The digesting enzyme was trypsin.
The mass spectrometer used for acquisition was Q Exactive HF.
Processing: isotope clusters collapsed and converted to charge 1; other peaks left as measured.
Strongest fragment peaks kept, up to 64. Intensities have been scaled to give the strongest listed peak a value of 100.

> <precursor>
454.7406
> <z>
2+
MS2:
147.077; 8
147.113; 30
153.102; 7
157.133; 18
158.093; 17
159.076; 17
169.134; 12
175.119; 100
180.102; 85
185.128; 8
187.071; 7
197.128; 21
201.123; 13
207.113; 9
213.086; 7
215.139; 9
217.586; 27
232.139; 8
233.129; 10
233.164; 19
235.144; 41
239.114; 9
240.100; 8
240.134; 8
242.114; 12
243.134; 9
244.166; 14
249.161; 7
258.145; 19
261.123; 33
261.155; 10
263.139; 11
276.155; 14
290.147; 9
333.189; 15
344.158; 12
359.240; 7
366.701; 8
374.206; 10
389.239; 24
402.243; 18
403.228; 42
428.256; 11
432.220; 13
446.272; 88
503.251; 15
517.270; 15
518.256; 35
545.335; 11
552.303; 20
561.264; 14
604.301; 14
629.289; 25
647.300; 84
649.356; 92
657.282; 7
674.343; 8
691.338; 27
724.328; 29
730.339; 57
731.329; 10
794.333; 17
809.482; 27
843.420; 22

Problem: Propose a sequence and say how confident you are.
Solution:
* ASTPYIEK, 99%

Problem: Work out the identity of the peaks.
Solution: 147.113 -> y_1, 159.076 -> b_2, 242.114 -> b_3-H2O, 258.145 -> y_2-H2O, 276.155 -> y_2, 366.701 -> y_6-H2O 2+, 389.239 -> y_3, 552.303 -> y_4, 649.356 -> y_5

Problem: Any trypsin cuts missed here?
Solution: Missed cleavages: none.